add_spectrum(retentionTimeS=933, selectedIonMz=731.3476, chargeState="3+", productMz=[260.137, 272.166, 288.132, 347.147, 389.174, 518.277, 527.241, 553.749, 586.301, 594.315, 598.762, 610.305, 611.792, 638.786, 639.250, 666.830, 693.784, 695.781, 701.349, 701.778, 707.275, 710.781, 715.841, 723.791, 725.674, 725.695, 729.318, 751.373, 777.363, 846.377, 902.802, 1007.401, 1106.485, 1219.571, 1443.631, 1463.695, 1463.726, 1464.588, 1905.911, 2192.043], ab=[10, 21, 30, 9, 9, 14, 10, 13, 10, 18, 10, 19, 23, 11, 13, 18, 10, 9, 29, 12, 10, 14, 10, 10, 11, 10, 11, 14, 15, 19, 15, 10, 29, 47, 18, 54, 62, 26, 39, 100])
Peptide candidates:
* TWTLEDC[+57.0215]KLENTPSDQVR (tentative, 60%)
Observed mass: 2191.021 Da
Peak assignments:
ion	m/z
y6	701.349
b2	288.132
b10(2+)	638.786
y5-H2O	586.301
a2	260.137
p-NH3(3+)	725.674
p	2192.043

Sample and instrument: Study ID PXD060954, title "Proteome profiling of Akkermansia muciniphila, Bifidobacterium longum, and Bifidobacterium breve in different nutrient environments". The sample was sourced from Akkermansia muciniphila ATCC BAA-835. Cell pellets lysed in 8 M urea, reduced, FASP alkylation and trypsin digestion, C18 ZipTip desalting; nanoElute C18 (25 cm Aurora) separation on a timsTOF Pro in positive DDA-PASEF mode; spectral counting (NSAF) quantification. Sample details: strain: ATCC BAA-835; treatment: monoculture; medium: BHI base medium; material: cell pellet; time: 24 h. Digestion enzyme: trypsin. What were the spectra measured on? timsTOF Pro.